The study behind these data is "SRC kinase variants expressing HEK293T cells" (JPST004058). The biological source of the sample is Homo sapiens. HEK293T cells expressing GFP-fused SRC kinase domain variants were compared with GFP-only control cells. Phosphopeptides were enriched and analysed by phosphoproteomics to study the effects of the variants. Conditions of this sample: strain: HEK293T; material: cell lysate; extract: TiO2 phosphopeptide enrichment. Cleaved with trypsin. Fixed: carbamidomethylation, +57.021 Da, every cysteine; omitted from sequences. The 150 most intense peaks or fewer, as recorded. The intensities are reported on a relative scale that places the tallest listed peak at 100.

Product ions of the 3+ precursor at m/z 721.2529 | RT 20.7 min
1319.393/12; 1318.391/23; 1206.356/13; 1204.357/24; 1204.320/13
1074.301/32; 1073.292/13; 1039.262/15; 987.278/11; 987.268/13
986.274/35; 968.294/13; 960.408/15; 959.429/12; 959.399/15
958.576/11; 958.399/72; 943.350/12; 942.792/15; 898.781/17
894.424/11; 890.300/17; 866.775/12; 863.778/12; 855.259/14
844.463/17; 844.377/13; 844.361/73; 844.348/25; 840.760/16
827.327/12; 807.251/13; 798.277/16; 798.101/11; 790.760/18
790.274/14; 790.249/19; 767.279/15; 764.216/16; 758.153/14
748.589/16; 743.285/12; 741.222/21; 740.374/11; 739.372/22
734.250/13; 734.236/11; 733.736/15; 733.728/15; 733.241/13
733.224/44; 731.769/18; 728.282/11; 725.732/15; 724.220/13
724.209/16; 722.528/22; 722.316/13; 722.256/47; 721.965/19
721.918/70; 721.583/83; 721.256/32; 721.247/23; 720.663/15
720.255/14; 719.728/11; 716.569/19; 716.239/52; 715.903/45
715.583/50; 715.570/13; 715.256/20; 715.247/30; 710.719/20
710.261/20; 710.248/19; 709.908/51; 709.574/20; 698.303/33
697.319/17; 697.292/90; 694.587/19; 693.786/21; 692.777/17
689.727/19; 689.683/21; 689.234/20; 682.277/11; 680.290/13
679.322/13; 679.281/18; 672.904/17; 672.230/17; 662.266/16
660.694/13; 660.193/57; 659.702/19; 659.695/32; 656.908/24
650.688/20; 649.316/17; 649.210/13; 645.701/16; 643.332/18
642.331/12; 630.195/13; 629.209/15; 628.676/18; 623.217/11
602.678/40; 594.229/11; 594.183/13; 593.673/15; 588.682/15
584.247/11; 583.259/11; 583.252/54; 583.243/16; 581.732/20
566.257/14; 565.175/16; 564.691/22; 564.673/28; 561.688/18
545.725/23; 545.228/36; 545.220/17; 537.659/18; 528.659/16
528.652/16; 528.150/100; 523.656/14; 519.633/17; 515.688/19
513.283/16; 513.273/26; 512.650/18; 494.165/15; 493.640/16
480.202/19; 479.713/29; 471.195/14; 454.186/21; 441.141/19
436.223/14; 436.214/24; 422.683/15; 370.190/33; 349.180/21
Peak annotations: {"349.180": "y3", "422.683": "y7^2", "436.214": "y4", "471.195": "y8-NH3^2", "479.713": "y8^2", "493.640": "b9^2", "528.150": "b10-H2O^2", "528.652": "b10-H2O^2+i", "545.228": "y9^2", "545.725": "y9^2+i", "583.252": "y5", "593.673": "b11-H2O^2", "602.678": "b11^2", "629.209": "b6", "650.688": "b12-H2O^2", "659.695": "b12^2", "679.281": "y6-H2O", "680.290": "y6-H2O+i", "697.292": "y6", "710.261": "y11^2", "715.247": "precursor-H2O^3", "715.570": "precursor-NH3^3", "715.583": "precursor-H2O^3+i", "721.256": "precursor^3", "724.220": "b13-H2O^2", "733.224": "b13^2", "733.728": "b13^2+i", "734.236": "b13^2+2i", "767.279": "y13^2", "790.249": "b14^2", "827.327": "y7-NH3", "844.361": "y7", "855.259": "b15-NH3^2", "863.778": "b15^2", "898.781": "b16-NH3^2", "958.399": "y8", "959.399": "y8+i", "960.408": "y8+2i", "986.274": "b9", "987.278": "b9+i", "1073.292": "b10", "1204.357": "b11", "1318.391": "b12", "1319.393": "b12+i"}
Sequence: GGHM(+15.99)DDGGY(+79.97)SMNFNM(+15.99)SSSR
Confidence: confident
Mods: oxidation on M4, phosphorylation on Y9 and oxidation on M15
Molecular formula: C81H121N26O36PS3
Bonds covered: 10 of 18
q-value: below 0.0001
Neutral mass: 2160.737 Da